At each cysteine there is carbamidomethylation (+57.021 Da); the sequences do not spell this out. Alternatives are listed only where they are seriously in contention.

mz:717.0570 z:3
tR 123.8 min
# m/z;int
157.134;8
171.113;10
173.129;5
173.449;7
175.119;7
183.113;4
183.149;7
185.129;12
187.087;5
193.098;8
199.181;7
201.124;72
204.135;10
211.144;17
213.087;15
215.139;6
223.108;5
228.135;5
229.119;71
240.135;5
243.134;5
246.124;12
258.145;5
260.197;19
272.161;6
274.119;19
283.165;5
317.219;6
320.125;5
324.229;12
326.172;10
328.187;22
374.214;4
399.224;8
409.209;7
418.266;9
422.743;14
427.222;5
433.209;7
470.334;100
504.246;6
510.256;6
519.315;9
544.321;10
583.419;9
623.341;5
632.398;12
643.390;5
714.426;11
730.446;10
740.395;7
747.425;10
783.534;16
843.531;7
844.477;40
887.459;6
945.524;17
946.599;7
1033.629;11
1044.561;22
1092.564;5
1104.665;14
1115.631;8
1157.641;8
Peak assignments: {"157.134": "a2", "185.129": "b2", "201.124": "y4-NH3^2", "204.135": "y2", "228.135": "internal LGG", "272.161": "internal GIT", "317.219": "y3", "326.172": "internal PDL", "374.214": "y7^2", "418.266": "y4", "422.743": "y8^2", "427.222": "internal ITPD", "519.315": "y5", "623.341": "y12-NH3^2", "632.398": "y6", "740.395": "b8", "747.425": "y7", "844.477": "y8", "887.459": "b9", "945.524": "y9", "1115.631": "y11"}
Best candidate: LALGGAQEFFGITPDLTTLGK
Reliability: 99%
Alternatives: nothing close
Mods: none; Chemical formula: C99H157N23O30; Monoisotopic mass: 2148.1467 Da; Error: +1.2 ppm; Intensity explained: 33%; Taxon: Fusobacterium nucleatum; Observed mass: 2148.149 Da; Residues whose order the peaks leave open: L1-A2, L3-E8, G11-I12, G20-K21
Looks chimeric with: DLVASYSLIPLLK (2+), giving b2 229.119, y2 260.197, b3 328.187, b4 399.224, y4 470.334, y5 583.419, y7 783.534, y8 946.599, y9 1033.629, y10 1104.665

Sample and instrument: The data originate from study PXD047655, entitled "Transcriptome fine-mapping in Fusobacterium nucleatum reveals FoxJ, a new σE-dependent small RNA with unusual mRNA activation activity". The sample was prepared from Fusobacterium nucleatum subsp. nucleatum ATCC 23726. Experimental condition: strain: ATCC 23726; material: cells; genome: NZ_CP028109.1. Digestion of the proteins employed trypsin. Data were collected with HCD fragmentation on Orbitrap Fusion.